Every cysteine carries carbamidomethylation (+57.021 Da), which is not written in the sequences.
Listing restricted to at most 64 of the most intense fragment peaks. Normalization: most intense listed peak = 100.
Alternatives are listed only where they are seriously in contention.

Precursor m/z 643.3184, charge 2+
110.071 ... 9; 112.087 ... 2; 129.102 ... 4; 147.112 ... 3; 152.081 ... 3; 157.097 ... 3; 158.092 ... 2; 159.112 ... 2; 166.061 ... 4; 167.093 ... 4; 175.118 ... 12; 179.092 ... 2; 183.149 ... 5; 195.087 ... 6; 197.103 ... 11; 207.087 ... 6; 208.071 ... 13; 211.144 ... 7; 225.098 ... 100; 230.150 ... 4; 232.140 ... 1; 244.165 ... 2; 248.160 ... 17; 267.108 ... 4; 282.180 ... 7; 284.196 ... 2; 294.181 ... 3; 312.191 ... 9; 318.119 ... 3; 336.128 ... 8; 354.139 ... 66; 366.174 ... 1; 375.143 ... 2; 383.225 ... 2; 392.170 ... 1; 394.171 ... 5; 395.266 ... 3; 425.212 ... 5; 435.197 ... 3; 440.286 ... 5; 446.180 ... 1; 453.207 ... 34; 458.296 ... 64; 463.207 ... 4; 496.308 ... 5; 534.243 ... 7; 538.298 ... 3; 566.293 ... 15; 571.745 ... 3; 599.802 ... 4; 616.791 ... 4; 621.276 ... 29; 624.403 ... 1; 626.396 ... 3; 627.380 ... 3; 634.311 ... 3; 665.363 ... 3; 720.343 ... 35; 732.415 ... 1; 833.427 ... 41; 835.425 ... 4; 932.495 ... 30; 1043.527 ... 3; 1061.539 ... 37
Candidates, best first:
* SHEVIVSAACGR 99%
Calculated monoisotopic mass: 1284.6245 Da
Matched intensity: 70%
Backbone bonds with an ion: 11 of 11
Order not shown by the fragments: none
Assigned peaks:
| m/z | ion |
|---|---|
| 110.071 | Imm-H |
| 112.087 | Imm-R-NH3 |
| 158.092 | y1-NH3 |
| 175.118 | y1 |
| 197.103 | a2 |
| 207.087 | b2-H2O |
| 225.098 | b2 |
| 232.140 | y2 |
| 267.108 | internal HE |
| 336.128 | b3-H2O |
| 354.139 | b3 |
| 366.174 | internal HEV |
| 375.143 | y3-NH3 |
| 392.170 | y3 |
| 425.212 | a4 |
| 435.197 | b4-H2O |
| 446.180 | y4-NH3 |
| 453.207 | b4 |
| 463.207 | y4 |
| 534.243 | y5 |
| 538.298 | a5 |
| 566.293 | b5 |
| 599.802 | y11++ |
| 621.276 | y6 |
| 634.311 | precursor-H2O++ |
| 665.363 | b6 |
| 720.343 | y7 |
| 833.427 | y8 |
| 932.495 | y9 |
| 1043.527 | y10-H2O |
| 1061.539 | y10 |

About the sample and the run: The material is from Homo sapiens. Conditions of this sample: strain: K562; treatment: none (nuclear proteome); extract: nuclear extract, FASP digest; method: label-free, SAX fractionation; fraction: SAX pH 11. Fragmentation type: HCD.